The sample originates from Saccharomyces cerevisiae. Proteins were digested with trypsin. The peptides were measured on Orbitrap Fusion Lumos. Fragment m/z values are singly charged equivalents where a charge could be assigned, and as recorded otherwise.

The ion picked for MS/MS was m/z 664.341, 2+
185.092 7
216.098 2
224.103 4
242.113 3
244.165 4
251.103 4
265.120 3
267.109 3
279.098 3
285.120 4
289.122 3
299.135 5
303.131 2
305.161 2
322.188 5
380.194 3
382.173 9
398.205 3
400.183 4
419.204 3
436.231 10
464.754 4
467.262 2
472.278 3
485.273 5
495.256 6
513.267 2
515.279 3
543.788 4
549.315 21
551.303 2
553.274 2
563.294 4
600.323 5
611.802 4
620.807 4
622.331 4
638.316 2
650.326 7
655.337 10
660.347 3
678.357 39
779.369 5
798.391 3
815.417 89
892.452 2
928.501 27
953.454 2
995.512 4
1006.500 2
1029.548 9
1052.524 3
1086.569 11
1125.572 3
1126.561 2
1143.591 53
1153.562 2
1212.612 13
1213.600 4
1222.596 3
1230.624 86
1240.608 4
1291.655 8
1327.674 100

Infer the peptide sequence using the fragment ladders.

The precursor, m/z 664.341 with charge state 2+, has neutral mass 1326.667 Da.

Stepping through the y ions from the C-terminus, beginning from water plus a proton (19.018):
y2 322.188: +303.170 = a gap, perhaps F + R
y3 436.231: +114.043 = N
y4 549.315: +113.084 = L/I
y5 678.357: +129.042 = E
y6 815.417: +137.060 = H
y7 928.501: +113.084 = L/I
y8 1029.548: +101.047 = T
y9 1086.569: +57.021 = G
y10 1143.591: +57.022 = G
y11 1230.624: +87.033 = S
The whole peptide (MH+) lies 97.05 above the last y ion, matching P

b series | from N-terminus | start H+ (1.007):
b2 185.092: +184.085 = a gap, perhaps P + S
b3 242.113: +57.021 = G
b4 299.135: +57.022 = G
b5 400.183: +101.048 = T
b6 513.267: +113.084 = L/I
b7 650.326: +137.059 = H
b8 779.369: +129.043 = E
b9 892.452: +113.083 = L/I
b10 1006.500: +114.048 = N
b11 1153.562: +147.062 = F
Taking water and the last b ion from MH+ leaves 156.10 = R

Peptide match PSGGTLHELNFR; calc. mass 1326.668 Da. Note that the steps do not separate L from I.

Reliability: 0.99
Annotation:
* 1327.674 = prec
* 815.417 = y6
* 1230.624 = y11
* 1143.591 = y10
* 678.357 = y5
* 928.501 = y7
* 549.315 = y4
* 1212.612 = y11-H2O
* 1086.569 = y9
* 655.337 = prec-H2O++
* 436.231 = y3
* 382.173 = b5-H2O
* 1029.548 = y8
* 185.092 = b2
* 650.326 = b7
* 495.256 = b6-H2O
* 322.188 = y2
* 485.273 = a6
* 299.135 = b4
* 779.369 = b8
* 400.183 = b5
* 563.294 = y10-H2O++
* 224.103 = b3-H2O
* 622.331 = a7
* 543.788 = y9++
* 464.754 = y7++
* 1213.600 = y11-NH3
* 242.113 = b3
* 798.391 = y6-NH3
* 267.109 = int. HE
* 419.204 = y3-NH3
* 1125.572 = y10-H2O
* 515.279 = y8++
* 380.194 = int. LHE
* 660.347 = y5-H2O
* 216.098 = int. GGT
* 513.267 = b6
* 1006.500 = b10
* 1153.562 = b11
* 303.131 = int. SGGT
* 1126.561 = y10-NH3
* 305.161 = y2-NH3
* 892.452 = b9